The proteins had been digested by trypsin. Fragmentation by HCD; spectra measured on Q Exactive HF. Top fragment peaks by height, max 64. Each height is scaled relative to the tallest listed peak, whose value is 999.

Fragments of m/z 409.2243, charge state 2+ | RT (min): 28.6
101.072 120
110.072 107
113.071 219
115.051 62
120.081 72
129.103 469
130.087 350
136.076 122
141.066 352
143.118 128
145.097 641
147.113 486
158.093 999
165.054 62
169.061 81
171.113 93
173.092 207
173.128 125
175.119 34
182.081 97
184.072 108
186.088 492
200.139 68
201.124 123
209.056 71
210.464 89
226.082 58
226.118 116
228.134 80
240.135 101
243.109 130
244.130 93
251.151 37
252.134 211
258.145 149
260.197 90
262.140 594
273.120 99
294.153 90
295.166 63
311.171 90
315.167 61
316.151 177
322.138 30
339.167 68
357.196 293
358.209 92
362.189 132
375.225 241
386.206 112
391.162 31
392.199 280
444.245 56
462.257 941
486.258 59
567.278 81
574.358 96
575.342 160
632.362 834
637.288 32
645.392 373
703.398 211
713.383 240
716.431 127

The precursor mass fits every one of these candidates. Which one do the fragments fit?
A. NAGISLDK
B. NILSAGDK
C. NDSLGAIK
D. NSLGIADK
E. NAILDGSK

NAGISLDK, choice A.

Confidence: 0.99
Explained peaks: a2 158.093; y4 462.257; y6 632.362; y2 262.140; b2 186.088; y1 147.113; y1-H2O 129.103; y1-NH3 130.087; y3 375.225; y7 703.398; internal SLD 316.151; y5 575.342; internal GIS 258.145; b3 243.109; internal GI-CO 143.118; internal IS-CO 173.128; internal IS 201.124; internal GIS-H2O 240.135; internal GI 171.113; y2-H2O 244.130; b2-NH3 169.061; b4-NH3 339.167; b3-NH3 226.082; y4-H2O 444.245